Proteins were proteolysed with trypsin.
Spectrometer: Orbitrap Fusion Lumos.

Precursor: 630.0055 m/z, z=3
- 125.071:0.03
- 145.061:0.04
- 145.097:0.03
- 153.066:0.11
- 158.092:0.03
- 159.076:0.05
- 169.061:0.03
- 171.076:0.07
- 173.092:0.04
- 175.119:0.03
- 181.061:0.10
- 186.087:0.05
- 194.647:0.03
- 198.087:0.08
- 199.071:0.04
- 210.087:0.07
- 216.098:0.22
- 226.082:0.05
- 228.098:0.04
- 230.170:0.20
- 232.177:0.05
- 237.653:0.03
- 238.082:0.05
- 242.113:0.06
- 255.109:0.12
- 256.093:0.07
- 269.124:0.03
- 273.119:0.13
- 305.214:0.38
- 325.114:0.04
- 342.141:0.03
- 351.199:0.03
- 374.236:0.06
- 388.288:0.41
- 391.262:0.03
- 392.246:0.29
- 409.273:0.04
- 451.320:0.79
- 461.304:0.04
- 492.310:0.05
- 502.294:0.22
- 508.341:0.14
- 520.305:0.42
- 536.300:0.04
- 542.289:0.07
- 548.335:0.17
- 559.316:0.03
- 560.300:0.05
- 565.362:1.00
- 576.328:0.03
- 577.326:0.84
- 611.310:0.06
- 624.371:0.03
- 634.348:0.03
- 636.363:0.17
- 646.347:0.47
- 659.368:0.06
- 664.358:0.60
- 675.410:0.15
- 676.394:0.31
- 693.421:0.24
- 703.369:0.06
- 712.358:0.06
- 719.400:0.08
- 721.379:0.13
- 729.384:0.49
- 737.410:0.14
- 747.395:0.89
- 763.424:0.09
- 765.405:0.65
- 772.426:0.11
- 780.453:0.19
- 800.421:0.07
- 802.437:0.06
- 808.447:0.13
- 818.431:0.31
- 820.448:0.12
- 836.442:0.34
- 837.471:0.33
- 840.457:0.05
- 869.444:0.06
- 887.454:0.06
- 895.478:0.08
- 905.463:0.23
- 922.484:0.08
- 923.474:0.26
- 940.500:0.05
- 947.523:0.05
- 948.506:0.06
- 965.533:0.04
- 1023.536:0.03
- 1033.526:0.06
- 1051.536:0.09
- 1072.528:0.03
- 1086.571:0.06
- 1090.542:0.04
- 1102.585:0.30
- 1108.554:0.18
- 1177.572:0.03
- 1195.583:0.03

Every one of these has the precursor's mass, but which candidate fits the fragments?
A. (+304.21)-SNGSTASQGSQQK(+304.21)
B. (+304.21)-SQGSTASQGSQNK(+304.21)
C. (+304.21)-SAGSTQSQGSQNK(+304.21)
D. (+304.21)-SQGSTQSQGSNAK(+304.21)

Answer: B
b and y ions matched in the spectrum: 2 for A, 16 for B, 13 for C and 8 for D.

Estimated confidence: 0.99
Peak identities: int(GS) 145.061, int(TA-CO) 145.097, int(QG-CO) 158.092, int(AS) 159.076, int(TA) 173.092, int(QG) 186.087, int(SQ-H2O) 198.087, int(SQ) 216.098, int(QGS-H2O) 255.109, int(QGS) 273.119, intact tag 305.214, b(1) 392.246, y(1) 451.320, a(2) 492.310, b(2)-H2O 502.294, b(2) 520.305, y(2)-NH3 548.335, b(3)-H2O 559.316, b(3)-NH3 560.300, y(2) 565.362, b(3) 577.326, a(4) 636.363, b(4)-H2O 646.347, b(4) 664.358, y(3)-H2O 675.410, y(3)-NH3 676.394, y(3) 693.421, a(5) 737.410, b(5)-H2O 747.395, y(4)-NH3 763.424, b(5) 765.405, y(4) 780.453, a(6) 808.447, b(6)-H2O 818.431, y(5)-NH3 820.448, b(6) 836.442, y(5) 837.471, a(7) 895.478, b(7)-H2O 905.463, b(7) 923.474, y(6)-H2O 947.523, y(6)-NH3 948.506, y(6) 965.533, a(8) 1023.536, b(8)-H2O 1033.526, b(8) 1051.536, b(9)-H2O 1090.542, b(9) 1108.554, b(10)-H2O 1177.572, b(10) 1195.583